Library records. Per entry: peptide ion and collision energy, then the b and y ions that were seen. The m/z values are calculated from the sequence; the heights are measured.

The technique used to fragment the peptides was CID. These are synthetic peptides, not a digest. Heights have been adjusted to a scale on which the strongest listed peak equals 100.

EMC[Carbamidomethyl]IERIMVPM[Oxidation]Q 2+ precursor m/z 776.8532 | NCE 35
261.090 1 "b2"
294.112 2 "y2"
391.165 80 "y3"
421.121 1 "b3"
490.233 9 "y4"
532.240 1 "b8^2+"
534.205 1 "b4"
566.796 1 "y9^2+"
621.273 1 "y5"
630.301 3 "b10^2+"
646.812 1 "y10^2+"
663.248 1 "b5"
712.332 2 "y11^2+"
734.358 1 "y6"
819.349 1 "b6"
890.459 1 "y7"
932.433 2 "b7"
1019.501 1 "y8"
1063.473 11 "b8"
1132.585 1 "y9"
1162.542 100 "b9"
1259.594 1 "b10"
1292.616 1 "y10"
1406.630 1 "b11"

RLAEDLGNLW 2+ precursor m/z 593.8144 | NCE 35
205.097 33 "y1"
270.192 1 "b2"
293.153 1 "b5^2+"
318.181 16 "y2"
341.230 3 "b3"
349.695 1 "b6^2+"
378.206 1 "b7^2+"
432.224 2 "y3"
435.227 7 "b8^2+"
470.272 5 "b4"
489.246 8 "y4"
491.769 67 "b9^2+"
585.299 83 "b5"
602.330 1 "y5"
698.383 19 "b6"
717.357 3 "y6"
755.405 5 "b7"
846.399 2 "y7"
869.448 32 "b8"
917.436 1 "y8"
982.532 100 "b9"

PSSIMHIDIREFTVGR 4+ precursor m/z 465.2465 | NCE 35
166.108 1 "y3^2+"
175.119 1 "y1"
185.092 3 "b2"
216.632 1 "y4^2+"
232.140 1 "y2"
272.124 1 "b3"
290.166 1 "y5^2+"
326.522 1 "y8^3+"
327.157 16 "b6^2+"
331.209 2 "y3"
354.687 1 "y6^2+"
383.699 5 "b7^2+"
384.206 5 "b10^3+"
385.208 4 "b4"
402.559 1 "y10^3+"
427.220 2 "b11^3+"
432.257 5 "y4"
432.738 5 "y7^2+"
441.213 31 "b8^2+"
448.246 20 "y11^3+"
476.243 1 "b12^3+"
489.280 100 "y8^2+"
491.926 10 "y12^3+"
509.926 1 "b13^3+"
516.249 5 "b5"
529.621 7 "y13^3+"
542.948 1 "b14^3+"
546.793 40 "y9^2+"
558.631 14 "y14^3+"
561.956 2 "b15^3+"
575.805 8 "b10^2+"
579.325 2 "y5"
587.642 91 "y15^3+"
603.336 45 "y10^2+"
640.327 2 "b11^2+"
653.308 6 "b6"
671.865 18 "y11^2+"
708.367 1 "y6"
713.861 1 "b12^2+"
737.385 14 "y12^2+"
764.385 1 "b13^2+"
766.392 1 "b7"
793.927 4 "y13^2+"
813.919 1 "b14^2+"
837.443 1 "y14^2+"
842.430 1 "b15^2+"
881.419 1 "b8"
977.553 1 "y8"
994.503 1 "b9"
1092.580 1 "y9"
1150.604 1 "b10"

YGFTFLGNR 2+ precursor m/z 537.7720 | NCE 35
175.119 3 "y1"
221.092 19 "b2"
289.162 8 "y2"
303.672 1 "y5^2+"
346.183 94 "y3"
354.195 1 "y6^2+"
368.160 25 "b3"
427.730 27 "y7^2+"
456.240 1 "y8^2+"
459.267 84 "y4"
469.208 29 "b4"
606.336 92 "y5"
616.277 22 "b5"
707.383 100 "y6"
729.361 35 "b6"
786.382 3 "b7"
854.452 34 "y7"
900.425 1 "b8"
911.473 17 "y8"

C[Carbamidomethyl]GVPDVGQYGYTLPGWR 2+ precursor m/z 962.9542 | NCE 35
317.128 6 "b3"
361.198 1 "y2"
414.181 1 "b4"
418.220 1 "y3"
475.248 1 "y8^2+"
515.273 43 "y4"
529.208 1 "b5"
556.780 1 "y9^2+"
620.809 1 "y10^2+"
628.276 13 "b6"
628.357 13 "y5"
649.320 1 "y11^2+"
685.297 1 "b7"
698.854 1 "y12^2+"
729.404 8 "y6"
756.367 1 "y13^2+"
804.894 100 "y14^2+"
813.356 3 "b8"
854.428 5 "y15^2+"
892.468 4 "y7"
949.489 9 "y8"
976.419 2 "b9"
1033.441 1 "b10"
1112.552 10 "y9"
1196.504 5 "b11"
1240.611 3 "y10"
1297.552 27 "b12"
1297.632 27 "y11"
1396.701 5 "y12"
1410.636 26 "b13"
1507.689 1 "b14"
1511.728 1 "y13"
1564.710 1 "b15"
1608.781 23 "y14"
1707.849 1 "y15"
1750.789 2 "b16"
1764.870 1 "y16"

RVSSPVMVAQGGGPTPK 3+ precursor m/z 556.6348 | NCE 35
172.108 1 "b3^2+"
173.110 1 "y3^2+"
244.166 37 "y2"
250.147 2 "y5^2+"
256.177 2 "b2"
264.150 2 "b5^2+"
307.169 1 "y7^2+"
313.685 3 "b6^2+"
343.209 2 "b3"
345.213 4 "y3"
371.198 16 "y8^2+"
379.205 22 "b7^2+"
406.717 12 "y9^2+"
428.739 100 "b8^2+"
430.241 4 "b4"
442.266 19 "y4"
456.251 20 "y10^2+"
464.258 100 "b9^2+"
499.287 28 "y5"
521.771 17 "y11^2+"
527.294 7 "b5"
528.287 51 "b10^2+"
556.798 1 "b11^2+"
571.305 1 "y12^2+"
585.308 21 "b12^2+"
613.330 97 "y7"
619.832 3 "y13^2+"
626.362 26 "b6"
662.346 11 "b14^2+"
663.348 3 "y14^2+"
706.864 4 "y15^2+"
712.869 65 "b15^2+"
741.389 68 "y8"
756.398 2 "y16^2+"
757.403 34 "b7"
761.396 8 "b16^2+"
812.426 28 "y9"
856.471 29 "b8"
911.495 5 "y10"
927.508 12 "b9"
1042.535 3 "y11"
1055.567 1 "b10"
1141.603 1 "y12"
1169.609 1 "b12"
1226.631 1 "b13"
1325.688 1 "y14"

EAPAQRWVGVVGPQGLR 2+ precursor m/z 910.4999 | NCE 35
288.203 1 "y2"
298.140 1 "b3"
345.224 1 "y3"
369.177 1 "b4"
413.251 1 "y8^2+"
441.761 1 "y9^2+"
469.746 1 "b8^2+"
473.283 1 "y4"
491.296 1 "y10^2+"
497.235 1 "b5"
498.257 1 "b9^2+"
547.791 1 "b10^2+"
570.336 4 "y5"
584.335 1 "y11^2+"
597.325 1 "b11^2+"
627.357 10 "y6"
653.337 5 "b6"
662.386 2 "y12^2+"
674.362 1 "b13^2+"
726.415 10 "y13^2+"
726.426 10 "y7"
738.391 2 "b14^2+"
761.934 2 "y14^2+"
766.902 1 "b15^2+"
810.460 10 "y15^2+"
823.444 1 "b16^2+"
825.494 4 "y8"
839.416 2 "b7"
845.979 100 "y16^2+"
882.516 13 "y9"
938.484 3 "b8"
981.584 9 "y10"
995.506 1 "b9"
1094.574 5 "b10"
1167.663 15 "y11"
1193.643 7 "b11"
1250.664 3 "b12"
1323.764 1 "y12"
1347.717 1 "b13"
1451.823 1 "y13"
1475.775 1 "b14"
1532.797 1 "b15"
1619.913 1 "y15"
1645.881 5 "b16"

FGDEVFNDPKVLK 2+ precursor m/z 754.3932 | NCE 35
260.197 4 "y2"
320.124 10 "b3"
350.224 1 "y6^2+"
359.265 5 "y3"
407.245 1 "y7^2+"
449.167 9 "b4"
480.779 2 "y8^2+"
487.360 1 "y4"
530.313 7 "y9^2+"
548.235 11 "b5"
575.264 1 "b10^2+"
584.413 100 "y5"
594.835 14 "y10^2+"
624.798 2 "b11^2+"
652.348 6 "y11^2+"
680.859 6 "y12^2+"
681.340 8 "b12^2+"
695.304 6 "b6"
699.440 13 "y6"
809.346 3 "b7"
813.483 25 "y7"
924.373 45 "b8"
960.551 84 "y8"
1021.426 1 "b9"
1059.620 21 "y9"
1149.521 2 "b10"
1188.662 3 "y10"
1248.589 11 "b11"
1303.689 1 "y11"
1360.711 1 "y12"
1361.674 12 "b12"

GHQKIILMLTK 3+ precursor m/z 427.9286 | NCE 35
147.113 7 "y1"
162.077 1 "b3^2+"
181.126 1 "y3^2+"
195.088 35 "b2"
226.124 3 "b4^2+"
246.646 2 "y4^2+"
248.160 12 "y2"
282.666 35 "b5^2+"
303.188 4 "y5^2+"
323.146 13 "b3"
339.208 60 "b6^2+"
359.730 17 "y6^2+"
361.245 24 "y3"
395.750 30 "b7^2+"
416.272 93 "y7^2+"
451.241 25 "b4"
461.271 13 "b8^2+"
480.320 6 "y8^2+"
492.285 66 "y4"
517.813 7 "b9^2+"
544.349 29 "y9^2+"
564.325 24 "b5"
568.336 11 "b10^2+"
605.369 100 "y5"
677.409 9 "b6"
718.453 40 "y6"
790.493 2 "b7"
831.537 8 "y7"
921.534 1 "b8"
959.632 1 "y8"
1034.618 1 "b9"

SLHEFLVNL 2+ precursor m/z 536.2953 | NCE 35
201.123 1 "b2"
234.116 1 "b4^2+"
246.145 47 "y2"
338.182 3 "b3"
345.213 13 "y3"
413.727 4 "b7^2+"
436.237 1 "y7^2+"
458.297 3 "y4"
467.225 1 "b4"
470.748 46 "b8^2+"
492.779 1 "y8^2+"
605.366 1 "y5"
614.293 5 "b5"
727.377 25 "b6"
734.408 1 "y6"
826.446 100 "b7"
871.467 1 "y7"
940.489 16 "b8"

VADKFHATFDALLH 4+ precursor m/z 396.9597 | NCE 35
135.084 1 "y2^2+"
156.077 7 "y1"
171.113 1 "b2"
191.626 8 "y3^2+"
227.145 11 "y4^2+"
233.459 1 "b6^3+"
257.138 1 "b7^3+"
269.161 83 "y2"
281.155 1 "b5^2+"
284.658 6 "y5^2+"
286.140 1 "b3"
290.820 1 "b8^3+"
339.843 2 "b9^3+"
358.192 1 "y6^2+"
378.186 100 "b10^3+"
382.245 66 "y3"
385.203 1 "b7^2+"
391.201 1 "y10^3+"
401.865 10 "b11^3+"
414.235 1 "b4"
433.900 58 "y11^3+"
439.559 16 "b12^3+"
444.235 1 "y8^2+"
453.282 22 "y4"
472.242 2 "y12^3+"
509.261 12 "b9^2+"
512.764 1 "y9^2+"
561.303 1 "b5"
566.775 75 "b10^2+"
586.298 1 "y10^2+"
602.293 39 "b11^2+"
650.346 1 "y11^2+"
658.835 1 "b12^2+"
698.362 1 "b6"
715.377 1 "y6"
769.399 1 "b7"
870.447 1 "b8"
887.462 1 "y8"